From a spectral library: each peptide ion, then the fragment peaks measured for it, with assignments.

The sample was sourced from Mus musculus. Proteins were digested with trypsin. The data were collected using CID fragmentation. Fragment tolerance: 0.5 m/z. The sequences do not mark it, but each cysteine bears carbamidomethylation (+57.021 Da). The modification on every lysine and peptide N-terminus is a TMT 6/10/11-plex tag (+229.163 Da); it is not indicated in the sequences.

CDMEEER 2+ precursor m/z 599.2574
175.10 / 7 y1
229.17 / 3
230.13 / 2
246.15 / 18
269.15 / 3
286.19 / 2 y2-H2O
287.21 / 4
304.15 / 54 y2
305.09 / 3
354.16 / 4
390.17 / 4 b1
433.16 / 16 y3
505.21 / 54 b2
506.22 / 3 b2 isotope
546.76 / 13
553.76 / 8
562.43 / 2
564.23 / 9
567.48 / 3
578.10 / 3
581.21 / 8
582.12 / 3
590.42 / 25 parent-H2O++
636.15 / 8 b3
693.17 / 49 y5
694.17 / 6 y5 isotope
737.15 / 2
765.14 / 27 b4
766.11 / 4 b4 isotope
808.14 / 6 y6
866.21 / 6
894.28 / 100 b5
968.24 / 3
995.35 / 3 a6
1023.42 / 32 b6
1039.17 / 4
1040.14 / 8
1041.20 / 6
1042.24 / 7
1043.29 / 6
Est. probability: 0.99